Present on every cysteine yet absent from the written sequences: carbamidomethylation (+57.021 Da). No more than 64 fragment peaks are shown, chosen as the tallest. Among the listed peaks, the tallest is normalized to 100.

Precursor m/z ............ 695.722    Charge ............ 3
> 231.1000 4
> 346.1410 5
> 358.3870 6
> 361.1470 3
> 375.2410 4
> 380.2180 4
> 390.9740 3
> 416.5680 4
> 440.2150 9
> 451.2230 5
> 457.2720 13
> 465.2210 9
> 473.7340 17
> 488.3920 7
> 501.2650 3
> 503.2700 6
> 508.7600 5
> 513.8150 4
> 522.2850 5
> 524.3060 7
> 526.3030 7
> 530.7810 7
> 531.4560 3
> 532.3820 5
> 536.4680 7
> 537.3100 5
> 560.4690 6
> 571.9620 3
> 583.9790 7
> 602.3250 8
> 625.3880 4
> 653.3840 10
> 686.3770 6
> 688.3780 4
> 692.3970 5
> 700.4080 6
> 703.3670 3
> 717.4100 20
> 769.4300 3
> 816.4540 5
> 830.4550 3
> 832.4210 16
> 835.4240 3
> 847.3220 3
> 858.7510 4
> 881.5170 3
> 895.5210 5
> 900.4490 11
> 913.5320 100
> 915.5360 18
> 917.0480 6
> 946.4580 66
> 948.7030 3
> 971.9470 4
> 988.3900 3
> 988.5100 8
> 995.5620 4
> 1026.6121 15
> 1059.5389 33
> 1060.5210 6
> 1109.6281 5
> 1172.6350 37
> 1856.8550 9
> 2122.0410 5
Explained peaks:
816.4540	y6
913.5320	y7 +P
457.2720	y7 2+
1026.6121	y8 +L
513.8150	y8 2+
946.4580	b8
1059.5389	b9 +L
1172.6350	b10 +L
835.4240	b14 2+
895.5210	y7-H2O
Best hit: DNVQTFQLLLPEDRRLK [probable]
Mods: none; Molecular formula: C92H153N27O28; Calculated mass: 2084.1378 Da; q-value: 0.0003; Neutral mass: 2084.144 Da; Stretches of unproven order: D1-L8, E12-R14, R15-K17

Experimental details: The digest was prepared with trypsin. Measured on timsTOF Pro.